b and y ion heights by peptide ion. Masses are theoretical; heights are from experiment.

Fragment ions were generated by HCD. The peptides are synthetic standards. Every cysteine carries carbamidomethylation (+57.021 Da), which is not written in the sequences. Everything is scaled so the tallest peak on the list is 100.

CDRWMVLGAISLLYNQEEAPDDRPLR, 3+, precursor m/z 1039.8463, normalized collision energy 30
	175.119=20 <y_1>
	271.182=86 <y_4++>
	328.696=100 <y_5++>
	385.256=21 <y_3>
	432.166=10 <b_3>
	434.735=4 <y_7++>
	470.254=33 <y_8++>
	509.733=3 <b_8++>
	534.775=9 <y_9++>
	541.357=16 <y_4>
	545.252=9 <b_9++>
	645.310=4 <b_11++>
	656.384=5 <y_5>
	720.347=4 <y_12++>
	758.394=4 <b_13++>
	961.438=8 <b_7>
	1018.460=12 <b_8>
	1079.050=11 <y_19++>
	1089.497=10 <b_9>
	1135.592=5 <y_20++>
	1185.127=3 <y_21++>
	1202.581=4 <b_10>
	1250.647=4 <y_22++>
	1289.613=4 <b_11>
	1343.687=14 <y_23++>
	1367.142=8 <b_23++>
	1402.697=4 <b_12>

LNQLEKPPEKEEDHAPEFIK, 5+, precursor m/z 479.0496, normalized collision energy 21
	147.113=1 <y_1>
	228.134=1 <b_2>
	317.184=4 <y_5++>
	352.703=1 <y_6++>
	356.193=1 <b_3>
	363.711=1 <b_6++>
	393.224=1 <b_10+++>
	405.528=1 <y_10+++>
	407.265=1 <y_3>
	421.232=1 <y_7++>
	448.226=1 <y_11+++>
	469.277=1 <b_4>
	479.252=100 <b_12+++>
	517.595=1 <b_13+++>
	523.591=1 <y_13+++>
	525.285=1 <b_9++>
	536.308=1 <y_4>
	543.267=1 <y_9++>
	555.942=4 <y_14+++>
	563.281=3 <b_14+++>
	586.960=1 <b_15+++>
	598.320=1 <b_5>
	598.640=1 <y_15+++>
	607.788=1 <y_10++>
	619.311=1 <b_16+++>
	633.361=4 <y_5>
	641.655=1 <y_16+++>
	653.854=1 <b_11++>
	662.325=1 <b_17+++>
	671.836=1 <y_11++>
	679.349=4 <y_17+++>
	704.398=1 <y_6>
	711.348=1 <b_18+++>
	736.357=1 <y_12++>
	784.883=1 <y_13++>
	833.410=1 <y_14++>
	844.418=1 <b_14++>

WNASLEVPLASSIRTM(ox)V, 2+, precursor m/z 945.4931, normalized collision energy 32
	301.130=14 <b_2>
	372.167=11 <b_3>
	701.325=4 <b_6>
	800.394=5 <b_7>
	809.419=11 <y_7>
	880.456=5 <y_8>
	1090.593=100 <y_10>
	1189.661=21 <y_11>
	1318.703=16 <y_12>
	1431.788=4 <y_13>

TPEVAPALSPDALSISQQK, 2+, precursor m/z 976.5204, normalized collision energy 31
	147.113=3 <y_1>
	199.108=36 <b_2>
	275.171=6 <y_2>
	328.150=77 <b_3>
	403.230=4 <y_3>
	427.219=61 <b_4>
	490.262=33 <y_4>
	498.256=54 <b_5>
	543.793=3 <y_10++>
	587.309=1 <y_11++>
	595.309=2 <b_6>
	603.346=10 <y_5>
	666.346=12 <b_7>
	690.378=30 <y_6>
	727.896=13 <y_14++>
	763.415=6 <y_15++>
	779.430=6 <b_8>
	803.462=10 <y_7>
	866.462=4 <b_9>
	874.499=20 <y_8>
	925.997=1 <y_18++>
	989.526=4 <y_9>
	1086.579=53 <y_10>
	1149.579=1 <b_12>
	1173.611=38 <y_11>
	1262.663=1 <b_13>
	1286.695=13 <y_12>
	1349.695=1 <b_14>
	1357.732=9 <y_13>
	1454.785=100 <y_14>
	1525.822=25 <y_15>
	1624.891=4 <y_16>
	1753.933=2 <y_17>

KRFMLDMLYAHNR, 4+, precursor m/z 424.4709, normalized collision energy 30
	175.119=37 <y_1>
	213.614=31 <y_3++>
	249.133=16 <y_4++>
	289.162=38 <y_2>
	302.153=4 <y_7+++>
	330.664=39 <y_5++>
	338.702=6 <b_5++>
	387.206=54 <y_6++>
	396.215=20 <b_6++>
	426.221=80 <y_3>
	452.727=42 <y_7++>
	461.736=19 <b_7++>
	497.258=98 <y_4>
	510.240=70 <y_8++>
	518.278=26 <b_8++>
	522.927=6 <y_12+++>
	563.312=19 <b_4>
	566.782=18 <y_9++>
	599.809=5 <b_9++>
	660.321=100 <y_5>
	676.396=6 <b_5>
	773.405=34 <y_6>
	791.423=10 <b_6>
	922.464=9 <b_7>
	1035.548=5 <b_8>

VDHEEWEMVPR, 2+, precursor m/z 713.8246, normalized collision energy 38
	175.119=100 <y_1>
	272.172=49 <y_2>
	352.162=25 <b_3>
	481.204=13 <b_4>
	502.281=31 <y_4>
	606.777=18 <y_9++>
	631.323=29 <y_5>
	664.290=13 <y_10++>
	817.403=53 <y_6>
	946.445=60 <y_7>
	1075.488=63 <y_8>